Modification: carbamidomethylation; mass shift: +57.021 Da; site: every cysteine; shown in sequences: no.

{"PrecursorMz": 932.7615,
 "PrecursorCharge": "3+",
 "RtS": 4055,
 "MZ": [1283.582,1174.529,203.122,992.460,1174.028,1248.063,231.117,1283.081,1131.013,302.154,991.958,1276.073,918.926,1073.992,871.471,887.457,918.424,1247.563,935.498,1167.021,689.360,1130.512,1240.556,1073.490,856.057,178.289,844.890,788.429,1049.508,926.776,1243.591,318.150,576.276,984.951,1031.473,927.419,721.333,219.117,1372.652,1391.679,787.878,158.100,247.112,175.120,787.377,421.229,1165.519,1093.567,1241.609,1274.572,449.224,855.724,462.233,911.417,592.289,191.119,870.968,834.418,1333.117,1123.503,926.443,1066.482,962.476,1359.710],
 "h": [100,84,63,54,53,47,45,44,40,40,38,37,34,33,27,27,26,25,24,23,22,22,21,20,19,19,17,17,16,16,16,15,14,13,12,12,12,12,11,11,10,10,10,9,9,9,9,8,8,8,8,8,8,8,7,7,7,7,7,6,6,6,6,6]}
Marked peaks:
- 175.120: y1 +R
- 592.289: y5
- 1372.652: y12
- 787.878: y14^2 +TT
- 918.926: y16^2 +FD
- 992.460: y17^2 +F
- 1073.992: y18^2 +Y
- 1131.013: y19^2 +N
- 1174.529: y20^2 +S
- 1248.063: y21^2 +F
- 1283.582: y22^2 +A
- 856.057: y22^3
- 1333.117: y23^2 +V
- 231.117: b2 +MV
- 302.154: b3 +A
- 449.224: b4 +F
- 1165.519: y20-18^2
- 1274.572: y22-18^2
- 203.122: a2
- 421.229: a4
Interpretation: MVAFSNYFFDTTQGH[+15.9949]SQINGCTVR
Certainty: 0.65
Other contenders: nothing close
Precursor neutral mass: 2795.263 Da

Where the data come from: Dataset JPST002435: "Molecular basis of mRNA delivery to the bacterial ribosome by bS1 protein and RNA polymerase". Sampled organism(s): Escherichia coli. Protein cleavage by trypsin. The mass spectrometer used was Orbitrap Fusion Lumos, with HCD as the fragmentation method.